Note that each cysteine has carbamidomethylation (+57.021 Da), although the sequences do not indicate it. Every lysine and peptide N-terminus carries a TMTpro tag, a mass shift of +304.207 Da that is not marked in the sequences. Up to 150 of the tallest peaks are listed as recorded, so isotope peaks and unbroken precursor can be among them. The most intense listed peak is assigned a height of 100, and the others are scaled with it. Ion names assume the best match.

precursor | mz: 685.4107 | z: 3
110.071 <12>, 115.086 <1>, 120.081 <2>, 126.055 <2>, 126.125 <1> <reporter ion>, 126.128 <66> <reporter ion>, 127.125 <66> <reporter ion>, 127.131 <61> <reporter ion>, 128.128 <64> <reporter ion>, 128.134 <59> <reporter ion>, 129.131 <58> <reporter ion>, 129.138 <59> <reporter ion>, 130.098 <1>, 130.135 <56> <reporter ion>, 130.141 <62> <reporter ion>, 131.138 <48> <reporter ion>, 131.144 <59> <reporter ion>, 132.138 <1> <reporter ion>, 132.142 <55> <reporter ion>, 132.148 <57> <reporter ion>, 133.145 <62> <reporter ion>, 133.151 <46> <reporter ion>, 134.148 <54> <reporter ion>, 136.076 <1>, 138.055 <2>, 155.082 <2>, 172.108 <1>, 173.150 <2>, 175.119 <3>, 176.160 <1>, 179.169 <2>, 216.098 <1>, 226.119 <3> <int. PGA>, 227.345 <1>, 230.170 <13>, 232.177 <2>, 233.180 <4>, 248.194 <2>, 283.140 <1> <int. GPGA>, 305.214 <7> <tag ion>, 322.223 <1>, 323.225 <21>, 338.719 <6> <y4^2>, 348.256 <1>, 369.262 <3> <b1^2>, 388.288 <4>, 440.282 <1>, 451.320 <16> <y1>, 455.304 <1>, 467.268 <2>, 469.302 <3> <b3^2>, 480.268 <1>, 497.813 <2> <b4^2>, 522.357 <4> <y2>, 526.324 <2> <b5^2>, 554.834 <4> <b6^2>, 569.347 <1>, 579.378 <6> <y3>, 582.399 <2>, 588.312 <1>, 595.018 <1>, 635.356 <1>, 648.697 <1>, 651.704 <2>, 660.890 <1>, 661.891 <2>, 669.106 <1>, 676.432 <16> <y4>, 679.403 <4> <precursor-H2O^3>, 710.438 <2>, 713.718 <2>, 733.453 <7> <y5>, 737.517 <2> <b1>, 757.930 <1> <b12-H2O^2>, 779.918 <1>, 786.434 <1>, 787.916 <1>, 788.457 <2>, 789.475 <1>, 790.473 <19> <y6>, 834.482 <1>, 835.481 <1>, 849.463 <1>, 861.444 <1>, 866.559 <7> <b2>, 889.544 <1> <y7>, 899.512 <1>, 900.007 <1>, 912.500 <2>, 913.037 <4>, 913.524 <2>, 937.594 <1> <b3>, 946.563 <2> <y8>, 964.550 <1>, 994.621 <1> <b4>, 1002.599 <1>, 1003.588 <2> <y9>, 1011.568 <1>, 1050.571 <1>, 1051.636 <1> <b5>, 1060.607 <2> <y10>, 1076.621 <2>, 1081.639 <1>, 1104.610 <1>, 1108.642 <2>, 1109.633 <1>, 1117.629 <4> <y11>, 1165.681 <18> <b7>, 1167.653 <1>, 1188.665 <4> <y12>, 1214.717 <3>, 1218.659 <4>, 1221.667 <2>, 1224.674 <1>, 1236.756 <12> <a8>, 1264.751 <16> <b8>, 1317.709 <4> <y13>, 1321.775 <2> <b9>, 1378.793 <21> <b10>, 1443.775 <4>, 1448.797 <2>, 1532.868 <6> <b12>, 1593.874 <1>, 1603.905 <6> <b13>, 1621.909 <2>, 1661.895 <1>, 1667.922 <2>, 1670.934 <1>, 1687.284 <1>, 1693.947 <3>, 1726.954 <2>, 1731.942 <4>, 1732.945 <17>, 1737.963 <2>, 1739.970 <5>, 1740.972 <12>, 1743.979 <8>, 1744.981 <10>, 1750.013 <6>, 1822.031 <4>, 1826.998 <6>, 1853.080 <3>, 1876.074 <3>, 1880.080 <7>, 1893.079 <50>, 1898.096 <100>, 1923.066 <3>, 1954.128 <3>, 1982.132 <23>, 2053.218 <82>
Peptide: KEAGGGGVGGPGAK, probability 0.99
Mods: only the fixed ones
Monoisotopic mass: 2053.2102 Da
Explained intensity: 69%
Bonds covered: 13 of 13
Source protein: SERPINE1 mRNA-binding protein 1 (Serbp1, Q6AXS5)
Protein positions: 39-52
Observed mass: 2053.210 Da
Order taken from the database: none

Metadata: The specimen is from Rattus norvegicus. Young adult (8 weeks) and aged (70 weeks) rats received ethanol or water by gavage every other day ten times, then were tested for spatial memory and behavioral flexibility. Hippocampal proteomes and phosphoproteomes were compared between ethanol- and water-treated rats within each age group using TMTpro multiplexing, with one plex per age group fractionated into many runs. Conditions of this sample: material: hippocampus; time: young adult (8 weeks old at start); tmt mix: ethanol gavage and water gavage rats; fraction: 9. The protease here was trypsin. What were the spectra measured on? Q Exactive HF.